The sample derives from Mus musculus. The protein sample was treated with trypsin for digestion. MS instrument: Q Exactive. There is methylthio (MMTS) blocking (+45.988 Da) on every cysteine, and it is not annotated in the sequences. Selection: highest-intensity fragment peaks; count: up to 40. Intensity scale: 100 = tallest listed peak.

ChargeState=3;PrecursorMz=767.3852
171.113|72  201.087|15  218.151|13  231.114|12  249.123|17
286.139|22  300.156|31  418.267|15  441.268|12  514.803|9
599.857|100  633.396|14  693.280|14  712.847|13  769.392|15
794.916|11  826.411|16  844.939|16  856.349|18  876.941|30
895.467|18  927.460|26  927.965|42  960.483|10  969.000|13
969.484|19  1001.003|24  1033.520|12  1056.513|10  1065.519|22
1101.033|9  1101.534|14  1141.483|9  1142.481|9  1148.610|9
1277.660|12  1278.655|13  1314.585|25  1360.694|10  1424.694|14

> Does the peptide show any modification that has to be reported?
Yes. The peptide carries the following: oxidation on M9.

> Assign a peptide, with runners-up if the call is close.
VAEFTTNLM(+15.99)EEEEKSKSLAK
Reliability: 0.99

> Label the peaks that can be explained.
b2+ (171.11) | internal-AE (201.09) | y2+ (218.15) | internal-FT-H2O (231.11) | internal-FT (249.12) | b3+ (300.16) | y4+ (418.27) | y6+ (633.40) | y12++ (712.85) | y13++ (769.39) | y14++ (826.41) | y15-CH4SO++ (844.94) | y15++ (876.94) | y16-CH4SO++ (895.47) | y16++ (927.46) | y16++ isotope (927.97) | y17-CH4SO++ (969.00) | y17++ (1001.00) | y18-CH4SO++ (1033.52) | y18-H2O++ (1056.51) | y18++ (1065.52) | y19++ (1101.03) | y19++ isotope (1101.53) | y10+ (1148.61) | y11+ (1277.66) | y11+ isotope (1278.66) | y12-CH4SO+ (1360.69) | y12+ (1424.69)

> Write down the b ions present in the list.
b2 and b3.

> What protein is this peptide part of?
Myosin-9 (Myh9, Q8VDD5), residues 1001 to 1020.

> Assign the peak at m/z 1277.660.
The annotation at m/z 1277.660 is y11+, which stands for the last 11 residues (EEEEKSKSLAK), charge 1+.

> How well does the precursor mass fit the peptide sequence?
Calculated m/z 767.3824 implies an error of +3.7 ppm.